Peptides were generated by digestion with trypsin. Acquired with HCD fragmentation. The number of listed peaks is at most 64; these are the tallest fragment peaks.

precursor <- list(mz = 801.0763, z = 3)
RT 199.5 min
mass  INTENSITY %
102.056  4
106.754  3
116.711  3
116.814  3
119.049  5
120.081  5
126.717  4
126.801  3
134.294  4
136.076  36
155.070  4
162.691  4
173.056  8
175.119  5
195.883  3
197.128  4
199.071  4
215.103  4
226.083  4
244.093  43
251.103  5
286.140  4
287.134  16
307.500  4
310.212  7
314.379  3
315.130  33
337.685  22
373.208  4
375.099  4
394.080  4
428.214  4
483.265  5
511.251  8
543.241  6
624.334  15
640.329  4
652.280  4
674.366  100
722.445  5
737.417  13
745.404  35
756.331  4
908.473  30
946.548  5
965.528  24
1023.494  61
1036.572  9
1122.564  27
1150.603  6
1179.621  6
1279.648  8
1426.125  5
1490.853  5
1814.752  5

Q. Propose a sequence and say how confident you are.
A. N(deam)GAAPVLLDLANEVDYAPSLMAR
Confidence: near certain

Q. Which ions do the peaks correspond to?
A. imm. E (102.06), imm. Y (136.08), b(2) (173.06), y(1) (175.12), PV internal (197.13), VD internal (215.10), b(3)-H2O (226.08), b(3) (244.09), a(4) (287.13), PVL internal (310.21), b(4) (315.13), y(6)^2 (337.69), y(7)^2 (373.21), LANE internal (428.21), b(6) (511.25), b(7) (624.33), y(6) (674.37), b(8) (737.42), y(7) (745.40), y(8) (908.47), b(10) (965.53), y(9) (1023.49), b(11) (1036.57), y(10) (1122.56), b(12) (1150.60), b(13) (1279.65)

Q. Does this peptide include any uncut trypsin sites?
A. None.

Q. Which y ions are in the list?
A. y1, y6, y7, y8, y9 and y10.